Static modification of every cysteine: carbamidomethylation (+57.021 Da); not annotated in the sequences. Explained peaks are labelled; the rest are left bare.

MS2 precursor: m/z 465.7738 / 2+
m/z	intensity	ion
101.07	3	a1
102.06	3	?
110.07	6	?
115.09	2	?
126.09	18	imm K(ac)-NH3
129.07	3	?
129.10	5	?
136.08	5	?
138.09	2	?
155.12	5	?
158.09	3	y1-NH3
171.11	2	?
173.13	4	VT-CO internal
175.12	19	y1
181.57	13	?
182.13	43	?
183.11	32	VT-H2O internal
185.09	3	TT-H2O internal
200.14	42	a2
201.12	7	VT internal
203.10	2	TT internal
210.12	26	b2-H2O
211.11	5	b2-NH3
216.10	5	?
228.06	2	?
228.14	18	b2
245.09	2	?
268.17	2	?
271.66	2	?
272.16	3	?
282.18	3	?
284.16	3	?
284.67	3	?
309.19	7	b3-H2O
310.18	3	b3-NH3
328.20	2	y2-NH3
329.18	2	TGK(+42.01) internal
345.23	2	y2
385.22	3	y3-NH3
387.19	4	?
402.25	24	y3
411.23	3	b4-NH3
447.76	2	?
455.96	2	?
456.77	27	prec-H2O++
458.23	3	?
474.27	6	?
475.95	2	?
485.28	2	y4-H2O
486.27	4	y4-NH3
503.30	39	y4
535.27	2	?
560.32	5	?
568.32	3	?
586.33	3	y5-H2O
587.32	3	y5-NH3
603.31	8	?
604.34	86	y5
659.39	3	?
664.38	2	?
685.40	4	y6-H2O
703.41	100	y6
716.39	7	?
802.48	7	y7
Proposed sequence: QVVTTGK(+42.01)R, probability 99%
Modified residues: acetylation on K7; Chemical formula: C39H71N13O13; Calculated mass: 929.5294 Da; Share of listed intensity explained: 75%; Cleavages seen: 7 of 7; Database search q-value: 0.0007; Protein match: Mitochondrial-processing peptidase subunit beta (MAS1, P10507); Stretches of unproven order: none

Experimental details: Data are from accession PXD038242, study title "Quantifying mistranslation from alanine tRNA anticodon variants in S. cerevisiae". The sample material stems from Saccharomyces cerevisiae. The sample: material: cells; medium: medium lacking leucine and uracil. The protease here was trypsin. How were the spectra acquired? On Orbitrap Eclipse, using HCD.